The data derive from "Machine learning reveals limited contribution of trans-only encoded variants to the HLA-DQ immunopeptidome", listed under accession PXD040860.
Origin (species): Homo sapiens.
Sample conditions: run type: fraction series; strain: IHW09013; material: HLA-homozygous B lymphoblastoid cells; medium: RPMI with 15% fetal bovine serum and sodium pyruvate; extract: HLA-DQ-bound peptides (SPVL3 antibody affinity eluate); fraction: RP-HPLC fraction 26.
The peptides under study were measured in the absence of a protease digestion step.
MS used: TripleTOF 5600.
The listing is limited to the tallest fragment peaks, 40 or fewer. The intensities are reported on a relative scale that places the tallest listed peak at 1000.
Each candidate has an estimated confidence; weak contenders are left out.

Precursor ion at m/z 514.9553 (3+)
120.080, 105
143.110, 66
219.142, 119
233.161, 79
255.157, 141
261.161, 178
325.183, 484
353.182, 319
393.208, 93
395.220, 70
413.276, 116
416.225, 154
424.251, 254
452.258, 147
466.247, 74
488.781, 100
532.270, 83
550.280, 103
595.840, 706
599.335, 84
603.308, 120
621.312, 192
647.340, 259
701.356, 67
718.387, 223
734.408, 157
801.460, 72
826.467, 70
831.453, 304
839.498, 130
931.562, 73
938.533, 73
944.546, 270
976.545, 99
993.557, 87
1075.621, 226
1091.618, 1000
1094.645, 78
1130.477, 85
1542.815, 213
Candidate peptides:
  (pyro)-QAGLVFLLAHTRHP (fairly high)
Modified residues: cyclisation to pyroglutamate on the N-terminus | Calculated monoisotopic mass: 1541.8467 Da | Precursor mass error: -1.7 ppm | Explained intensity: 67% | Bonds covered: 6 of 13 | Observed mass: 1541.844 Da
Peak labels: 647.340 y(5), 718.387 y(6) +A, 831.453 y(7) +L, 416.225 y(7)++, 944.546 y(8) +L, 1091.618 y(9) +F, 595.840 y(10)++ +V, 353.182 b(4), 452.258 b(5) +V, 599.335 b(6) +F, 701.356 y(6)-NH3, 325.183 a(4), 424.251 a(5), 233.161 int(FL-CO), 261.161 int(FL), 395.220 int(HTR), 466.247 int(AHTR), 532.270 int(HTRH), 120.080 imm(F)